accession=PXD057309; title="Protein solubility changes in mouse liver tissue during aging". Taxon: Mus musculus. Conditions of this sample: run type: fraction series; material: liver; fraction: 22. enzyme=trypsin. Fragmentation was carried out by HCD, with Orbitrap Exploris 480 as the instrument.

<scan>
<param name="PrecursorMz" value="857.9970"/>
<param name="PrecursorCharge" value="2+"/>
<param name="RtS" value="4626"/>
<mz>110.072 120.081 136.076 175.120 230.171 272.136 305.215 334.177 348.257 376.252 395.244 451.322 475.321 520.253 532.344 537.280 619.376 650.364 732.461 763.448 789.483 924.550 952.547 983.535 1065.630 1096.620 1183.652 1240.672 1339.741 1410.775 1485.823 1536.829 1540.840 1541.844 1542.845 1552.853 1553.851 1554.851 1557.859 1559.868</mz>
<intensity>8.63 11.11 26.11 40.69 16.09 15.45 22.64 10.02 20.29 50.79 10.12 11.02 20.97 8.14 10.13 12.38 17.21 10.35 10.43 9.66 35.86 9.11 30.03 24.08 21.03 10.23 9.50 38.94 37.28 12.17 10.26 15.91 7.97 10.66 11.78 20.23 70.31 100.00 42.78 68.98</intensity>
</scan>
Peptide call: (+304.21)-AVGSIGYLLFTNR
How sure: almost certain
Molecular formula: C73[13C]7H128N18[15N]2O21 | Matched intensity: 55% | Bonds covered: 10 of 12 | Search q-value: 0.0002 | Protein: Low-density lipoprotein receptor (Ldlr, P35951) | Organism: Mus musculus | Order taken from the database: F10-N12
Assignments:
120.081  imm F
136.076  imm Y
175.120  y1+
272.136  y2-NH3+
305.215  whole tag
334.177  internal IGY
348.257  a1+
376.252  b1+
475.321  b2+
520.253  y4-NH3+
532.344  b3+
537.280  y4+
619.376  b4+
650.364  y5+
732.461  b5+
763.448  y6+
789.483  b6+
924.550  a7+
952.547  b7+
983.535  y8+
1065.630  b8+
1096.620  y9+
1183.652  y10+
1240.672  y11+
1339.741  y12+